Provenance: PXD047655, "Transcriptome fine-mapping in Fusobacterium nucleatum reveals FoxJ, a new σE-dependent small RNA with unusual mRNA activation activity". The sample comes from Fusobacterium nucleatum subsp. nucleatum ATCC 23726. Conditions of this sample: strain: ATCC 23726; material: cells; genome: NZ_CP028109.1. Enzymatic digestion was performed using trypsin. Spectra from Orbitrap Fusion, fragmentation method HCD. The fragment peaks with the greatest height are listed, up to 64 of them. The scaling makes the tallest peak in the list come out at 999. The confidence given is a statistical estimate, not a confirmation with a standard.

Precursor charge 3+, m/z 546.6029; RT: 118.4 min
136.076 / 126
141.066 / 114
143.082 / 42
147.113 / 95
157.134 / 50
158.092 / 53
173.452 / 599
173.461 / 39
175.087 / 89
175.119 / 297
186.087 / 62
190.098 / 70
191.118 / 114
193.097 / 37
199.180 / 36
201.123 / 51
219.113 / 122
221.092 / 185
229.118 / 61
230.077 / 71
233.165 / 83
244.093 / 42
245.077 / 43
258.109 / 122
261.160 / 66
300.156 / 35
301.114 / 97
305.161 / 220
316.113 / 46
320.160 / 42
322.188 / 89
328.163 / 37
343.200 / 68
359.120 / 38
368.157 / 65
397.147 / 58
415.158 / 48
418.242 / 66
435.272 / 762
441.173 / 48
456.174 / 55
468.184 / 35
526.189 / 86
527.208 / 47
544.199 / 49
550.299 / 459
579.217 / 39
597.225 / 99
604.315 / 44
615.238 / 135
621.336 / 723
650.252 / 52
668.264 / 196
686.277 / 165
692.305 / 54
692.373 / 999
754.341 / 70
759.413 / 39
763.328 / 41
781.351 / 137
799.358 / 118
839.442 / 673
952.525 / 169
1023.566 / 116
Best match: GGAGGDEAALFAADLFR
Probability: 0.99
Runners-up: nothing close
Modified residues: none | Elemental formula: C72H108N20O24 | Calculated monoisotopic mass: 1636.7845 Da | Mass error: +1.4 ppm | Backbone bonds with an ion: 12 of 16 | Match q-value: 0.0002 | From protein: Peptide chain release factor 1 (prfA, Q8R5W0) | Residues: 124-140 | Observed mass: 1636.787 Da | Order taken from the database: G1-A3, G4-D6
Identified fragments: y1 +R (175.119) | y2 +F (322.188) | y3 +L (435.272) | y4 +D (550.299) | y5 +A (621.336) | y6 +A (692.373) | y7 +F (839.442) | y8 +L (952.525) | y9 +A (1023.566) | b3 +GGA (186.087) | b6 +GGD (415.158) | b7 +E (544.199) | b8 +A (615.238) | b9 +A (686.277) | b10 +L (799.358) | y2-NH3 (305.161) | y3-NH3 (418.242) | y5-NH3 (604.315) | b6-H2O (397.147) | b7-H2O (526.189) | b8-H2O (597.225) | b9-H2O (668.264) | b10-H2O (781.351) | a3 (158.092) | internal-AA (143.082) | internal-FA-CO (191.118) | internal-DL-CO (201.123) | internal-FA (219.113) | internal-DL (229.118) | internal-GGD (230.077) | internal-LF-CO (233.165) | internal-DE (245.077) | internal-AAD (258.109) | internal-LF (261.160) | internal-ADL (300.156) | internal-AGGD (301.114) | internal-DEA (316.113) | internal-GGDE (359.120)